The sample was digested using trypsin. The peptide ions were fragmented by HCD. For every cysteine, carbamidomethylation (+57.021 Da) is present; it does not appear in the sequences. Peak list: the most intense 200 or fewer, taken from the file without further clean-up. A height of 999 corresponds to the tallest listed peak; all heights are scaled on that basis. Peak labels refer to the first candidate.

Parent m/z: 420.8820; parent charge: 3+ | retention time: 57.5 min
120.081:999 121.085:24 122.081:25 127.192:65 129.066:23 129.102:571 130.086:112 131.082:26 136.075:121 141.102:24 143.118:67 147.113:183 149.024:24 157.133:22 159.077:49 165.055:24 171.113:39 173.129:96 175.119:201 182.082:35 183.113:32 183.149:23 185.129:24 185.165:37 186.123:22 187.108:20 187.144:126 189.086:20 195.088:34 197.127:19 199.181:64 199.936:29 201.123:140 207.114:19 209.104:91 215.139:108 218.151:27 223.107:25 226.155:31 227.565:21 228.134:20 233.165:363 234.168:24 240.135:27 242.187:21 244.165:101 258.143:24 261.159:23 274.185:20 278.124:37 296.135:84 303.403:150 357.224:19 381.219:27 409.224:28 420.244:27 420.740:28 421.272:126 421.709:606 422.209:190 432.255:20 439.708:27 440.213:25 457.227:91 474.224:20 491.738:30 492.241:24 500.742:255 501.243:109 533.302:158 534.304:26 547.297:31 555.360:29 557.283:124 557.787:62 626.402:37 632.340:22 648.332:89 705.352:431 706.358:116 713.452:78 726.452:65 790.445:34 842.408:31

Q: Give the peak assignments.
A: 175.119 -> y1; 533.302 -> y5; 648.332 -> y6; 705.352 -> y7; 842.408 -> y8; 457.227 -> y9 2+; 500.742 -> y10 2+; 557.283 -> y11 2+; 261.159 -> b2; 186.123 -> y3-H2O 2+; 491.738 -> y10-H2O 2+; 233.165 -> a2; 131.082 -> internal SA-CO; 159.077 -> internal SA; 173.129 -> internal IS-CO; 183.113 -> internal IS-H2O; 187.144 -> internal LT-CO; 195.088 -> internal HG; 197.127 -> internal LT-H2O; 201.123 -> internal IS; 209.104 -> internal AH; 215.139 -> internal LT; 240.135 -> internal GSL-H2O; 258.143 -> internal GSL; 278.124 -> internal SAH-H2O; 296.135 -> internal SAH; 120.081 -> immonium F; 121.085 -> immonium F isotope; 234.168 -> a2 isotope; 492.241 -> y10-H2O 2+ isotope; 501.243 -> y10 2+ isotope; 534.304 -> y5 isotope; 557.787 -> y11 2+ isotope; 706.358 -> y7 isotope

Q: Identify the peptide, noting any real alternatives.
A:
1) FISAHGDGSLTR [99%]

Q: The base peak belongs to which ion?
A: mz=120.081; ion=immonium F; description=the immonium ion of phenylalanine